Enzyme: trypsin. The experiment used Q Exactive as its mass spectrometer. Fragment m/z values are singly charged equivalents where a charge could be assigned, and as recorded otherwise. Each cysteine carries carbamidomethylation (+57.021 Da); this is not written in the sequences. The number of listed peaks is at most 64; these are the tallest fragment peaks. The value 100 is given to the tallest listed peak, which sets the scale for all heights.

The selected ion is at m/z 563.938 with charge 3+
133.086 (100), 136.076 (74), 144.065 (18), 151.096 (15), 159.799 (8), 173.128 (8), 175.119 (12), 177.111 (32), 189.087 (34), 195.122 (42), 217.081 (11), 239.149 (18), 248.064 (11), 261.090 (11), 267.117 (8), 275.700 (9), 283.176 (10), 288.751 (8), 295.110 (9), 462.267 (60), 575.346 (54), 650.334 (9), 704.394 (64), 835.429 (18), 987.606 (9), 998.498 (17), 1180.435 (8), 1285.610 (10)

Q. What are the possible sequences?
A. DTSTSTVYMELSSLR
Probability correct: 99%
Other possibilities: none close

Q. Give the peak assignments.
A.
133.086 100 none
136.076 74 immonium Y
144.065 18 none
151.096 15 none
159.799 8 none
173.128 8 none
175.119 12 y1
177.111 32 none
189.087 34 a2
195.122 42 none
217.081 11 b2
239.149 18 none
248.064 11 none
261.090 11 internal-ME
267.117 8 internal-YM-CO
275.700 9 none
283.176 10 none
288.751 8 none
295.110 9 internal-YM
462.267 60 y4
575.346 54 y5
650.334 9 none
704.394 64 y6
835.429 18 y7
987.606 9 none
998.498 17 y8
1180.435 8 none
1285.610 10 none

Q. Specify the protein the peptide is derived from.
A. Immunoglobulin heavy variable 1-46 (IGHV1-46, P01743), residues 92 to 106.